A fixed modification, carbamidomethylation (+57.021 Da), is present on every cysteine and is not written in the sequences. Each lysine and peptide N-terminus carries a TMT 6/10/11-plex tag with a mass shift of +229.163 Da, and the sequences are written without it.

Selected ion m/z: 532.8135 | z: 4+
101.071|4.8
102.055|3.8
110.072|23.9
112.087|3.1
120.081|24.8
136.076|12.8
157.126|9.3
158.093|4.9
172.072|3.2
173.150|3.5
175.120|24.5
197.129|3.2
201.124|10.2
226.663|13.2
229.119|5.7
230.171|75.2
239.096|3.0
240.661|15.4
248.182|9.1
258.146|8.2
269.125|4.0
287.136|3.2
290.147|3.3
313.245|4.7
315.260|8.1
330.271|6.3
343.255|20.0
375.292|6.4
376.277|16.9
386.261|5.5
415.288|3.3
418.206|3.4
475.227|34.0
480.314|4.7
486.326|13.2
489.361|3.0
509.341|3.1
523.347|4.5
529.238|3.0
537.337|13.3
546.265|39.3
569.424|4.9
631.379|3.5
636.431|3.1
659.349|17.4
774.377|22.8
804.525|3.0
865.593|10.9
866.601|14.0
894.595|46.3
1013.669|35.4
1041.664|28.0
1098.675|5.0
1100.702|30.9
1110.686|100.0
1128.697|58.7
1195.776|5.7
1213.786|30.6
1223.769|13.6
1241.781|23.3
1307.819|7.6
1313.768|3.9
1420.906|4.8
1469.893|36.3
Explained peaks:
* 175.12 = y1 +R
* 418.21 = y3 +NE
* 475.23 = y4 +G
* 546.27 = y5 +A
* 659.35 = y6 +L
* 774.38 = y7 +D
* 343.26 = b1 +L
* 480.31 = b2 +H
* 240.66 = b2++
* 537.34 = b3 +G
* 894.60 = b4 +K
* 1041.66 = b5 +F
* 1128.70 = b6 +S
* 1241.78 = b7 +L
* 1469.89 = b9 +ID
* 158.09 = y1-NH3
* 287.14 = y2-NH3
* 529.24 = y5-NH3
* 1110.69 = b6-H2O
* 1223.77 = b7-H2O
* 315.26 = a1
* 509.34 = a3
* 866.60 = a4
* 1013.67 = a5
* 1100.70 = a6
* 1213.79 = a7
* 172.07 = int GN
* 201.12 = int SL
* 229.12 = int ID
* 415.29 = int GK
* 102.06 = Imm-E
* 110.07 = Imm-H
* 112.09 = Imm-R-NH3
* 120.08 = Imm-F
* 230.17 = intact tag
Proposed sequence: LHGKFSLIDLAGNER - 99%
PTMs: only the fixed ones | Calculated monoisotopic mass: 2127.2206 Da | Precursor error: +2.0 ppm | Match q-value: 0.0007 | Source protein: Kinesin-like protein KIF2A (KIF2A, O00139) | Order not fixed by the main ion series: N13-E14

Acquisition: The specimen is from Homo sapiens. Recorded for this sample: strain: iPSC line with NKX2-1 GFP and SFTPC tdTomato reporters; material: iPSC-derived alveolar epithelial type 2 cells; genotype: doxycycline-inducible KRAS G12D in AAVS1; extract: whole proteome; tmt mix: doxycycline vs vehicle. The proteins had been digested by trypsin. Data acquired on Q Exactive HF-X. Processing: isotope clusters collapsed and converted to charge 1; other peaks left as measured.